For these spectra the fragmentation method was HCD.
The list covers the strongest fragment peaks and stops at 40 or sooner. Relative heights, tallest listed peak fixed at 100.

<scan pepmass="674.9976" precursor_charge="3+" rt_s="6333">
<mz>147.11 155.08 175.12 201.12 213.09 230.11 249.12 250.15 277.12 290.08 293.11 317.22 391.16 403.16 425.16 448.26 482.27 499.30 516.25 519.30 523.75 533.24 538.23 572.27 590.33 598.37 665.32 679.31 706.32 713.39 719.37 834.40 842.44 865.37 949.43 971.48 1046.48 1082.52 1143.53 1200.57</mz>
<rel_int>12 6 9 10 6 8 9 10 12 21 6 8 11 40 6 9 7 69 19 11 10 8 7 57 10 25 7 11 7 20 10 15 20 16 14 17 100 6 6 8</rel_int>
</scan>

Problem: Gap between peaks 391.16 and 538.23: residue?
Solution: For a gap of 147.07, the match is phenylalanine (F), with residue mass 147.07.

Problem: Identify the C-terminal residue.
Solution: R, that is, arginine.

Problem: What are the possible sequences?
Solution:
1) FENFVSVTQEEDVPQVR (very strong)

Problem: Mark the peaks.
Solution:
m/z 175.12: y1+
m/z 249.12: a2+
m/z 250.15: y4++
m/z 277.12: b2+
m/z 391.16: b3+
m/z 482.27: y4-NH3+
m/z 499.30: y4+
m/z 538.23: b4+
m/z 598.37: y5+
m/z 706.32: b6-H2O+
m/z 713.39: y6+
m/z 842.44: y7+
m/z 971.48: y8+
m/z 1082.52: y9-NH3+
m/z 1200.57: y10+

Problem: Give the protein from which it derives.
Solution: Nuclear cap-binding protein subunit 1 (NCBP1, Q09161), residues 149 to 165.